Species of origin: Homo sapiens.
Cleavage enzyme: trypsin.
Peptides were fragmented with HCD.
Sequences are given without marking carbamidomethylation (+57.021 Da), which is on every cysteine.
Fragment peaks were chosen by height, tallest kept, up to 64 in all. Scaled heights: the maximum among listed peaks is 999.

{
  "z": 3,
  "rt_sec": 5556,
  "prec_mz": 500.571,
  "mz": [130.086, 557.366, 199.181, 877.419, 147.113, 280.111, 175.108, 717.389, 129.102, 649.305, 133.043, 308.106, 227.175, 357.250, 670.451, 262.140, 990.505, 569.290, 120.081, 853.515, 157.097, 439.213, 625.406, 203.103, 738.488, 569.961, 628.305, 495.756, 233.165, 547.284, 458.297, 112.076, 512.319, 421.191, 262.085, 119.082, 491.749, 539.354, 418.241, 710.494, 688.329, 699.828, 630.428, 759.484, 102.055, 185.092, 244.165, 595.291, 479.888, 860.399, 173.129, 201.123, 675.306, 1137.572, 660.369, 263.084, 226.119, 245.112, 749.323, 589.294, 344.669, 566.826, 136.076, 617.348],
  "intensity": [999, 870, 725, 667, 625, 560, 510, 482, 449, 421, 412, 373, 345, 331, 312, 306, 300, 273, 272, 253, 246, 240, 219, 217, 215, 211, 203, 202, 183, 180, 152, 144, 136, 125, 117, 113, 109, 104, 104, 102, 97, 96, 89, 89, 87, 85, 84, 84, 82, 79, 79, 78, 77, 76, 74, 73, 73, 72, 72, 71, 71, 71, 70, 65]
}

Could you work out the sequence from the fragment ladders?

The precursor, m/z 500.571 with charge state 3+, has neutral mass 1498.691 Da.

y ladder (C-terminus first), start = water + proton (19.018):
y1 147.113: +128.095 = K
y2 262.140: +115.027 = D
y3 418.241: +156.101 = R
y4 547.284: +129.043 = E
y5 660.369: +113.085 = L/I
y6 717.389: +57.020 = G
y7 877.419: +160.030 = C(+57.02)
y8 990.505: +113.086 = L/I
y9 1137.572: +147.067 = F
Last y -> MH+ (whole peptide): 362.13 = an open gap

Result: (362.13 Da)FLCGLERDK, incomplete where a mass is shown. Each L may be isoleucine.

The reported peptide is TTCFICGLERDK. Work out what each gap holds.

362.13: TTC[Carbamidomethyl], 362.126 by calculation
Calculated mass 1498.691 Da; observed 1498.691 Da.

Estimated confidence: 99%
What each peak is:
imm(E): 102.055
imm(F): 120.081
y_1-H2O: 129.102
y_1-NH3: 130.086
imm(C(cam)): 133.043
y_1: 147.113
a_2: 175.108
b_2-H2O: 185.092
b_2: 203.103
y_2-NH3: 245.112
int. TC: 262.085
y_2: 262.140
int. CF-CO: 280.111
int. CF: 308.106
y_3: 418.241
int. CFI: 421.191
y_7²⁺: 439.213
y_8²⁺: 495.756
y_4: 547.284
y_9²⁺: 569.290
y_10²⁺: 649.305
y_5: 660.369
y_11²⁺: 699.828
y_6: 717.389
y_7-NH3: 860.399
y_7: 877.419
y_8: 990.505
y_9: 1137.572